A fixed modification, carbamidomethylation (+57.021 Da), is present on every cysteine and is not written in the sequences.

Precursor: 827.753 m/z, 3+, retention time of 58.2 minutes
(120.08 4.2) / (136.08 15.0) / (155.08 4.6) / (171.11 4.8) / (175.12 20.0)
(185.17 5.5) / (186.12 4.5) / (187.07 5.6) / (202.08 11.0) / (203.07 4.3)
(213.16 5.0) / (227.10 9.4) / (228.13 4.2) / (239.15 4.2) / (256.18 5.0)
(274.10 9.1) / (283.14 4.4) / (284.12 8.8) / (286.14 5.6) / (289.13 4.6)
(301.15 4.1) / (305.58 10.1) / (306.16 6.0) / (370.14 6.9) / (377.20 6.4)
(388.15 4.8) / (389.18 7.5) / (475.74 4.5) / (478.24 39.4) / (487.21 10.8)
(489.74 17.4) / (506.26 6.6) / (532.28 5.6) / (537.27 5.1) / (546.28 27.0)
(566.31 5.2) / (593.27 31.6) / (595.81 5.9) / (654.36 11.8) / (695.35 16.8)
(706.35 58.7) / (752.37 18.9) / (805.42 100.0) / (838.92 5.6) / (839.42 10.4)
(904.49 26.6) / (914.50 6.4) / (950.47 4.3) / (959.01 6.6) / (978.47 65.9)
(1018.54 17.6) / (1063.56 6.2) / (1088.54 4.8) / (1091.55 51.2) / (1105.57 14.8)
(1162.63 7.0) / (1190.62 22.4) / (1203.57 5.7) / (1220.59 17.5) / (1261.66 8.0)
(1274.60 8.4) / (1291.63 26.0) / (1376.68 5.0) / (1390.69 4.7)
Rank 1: VRFYEGPELVADSNVVLDTAMR
Chance of being right: 99%
Alternatives: none
Bonds covered: 18 of 21 | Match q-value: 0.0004 | Protein: Cartilage oligomeric matrix protein (Comp, Q9R0G6) | Protein's organism: Mus musculus | Observed mass: 2480.237 Da
Ions assigned: y7 (805.42), b8 (978.47), y6 (706.35), b9 (1091.55), y4 (478.24), y5 (593.27), b9++ (546.28), y8 (904.49), y12 (1291.63), b10 (1190.62), y1 (175.12), b6 (752.37), y9 (1018.54), y11 (1220.59), b8++ (489.74), b5 (695.35), Imm-Y (136.08), y10 (1105.57), internal-SN (202.08), b15++ isotope (839.42), internal-PE (227.10), internal-ADS (274.10), internal-EGP (284.12), y12-NH3 (1274.60), b11 (1261.66), a10 (1162.63), y3 (377.20), a9 (1063.56), y2 (306.16), b10++ (595.81), y11-NH3 (1203.57), internal-VAD (286.14), b15++ (838.92), internal-EG (187.07), internal-LV-CO (185.17), b4 (566.31), b9-H2O++ (537.27), b2 (256.18), internal-LV (213.16), b12 (1376.68), internal-ADSN (388.15), b20++ (1088.54), internal-VA (171.11), y13 (1390.69), internal-GP (155.08), y2-NH3 (289.13), internal-SNV-H2O (283.14), a8 (950.47), internal-DS (203.07), b2-NH3++ (120.08), b2-NH3 (239.15), internal-SNV (301.15)

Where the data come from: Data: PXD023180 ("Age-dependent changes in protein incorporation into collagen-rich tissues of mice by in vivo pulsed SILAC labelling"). organism=Mus musculus. Digestion: trypsin. Precursor fragmentation: HCD.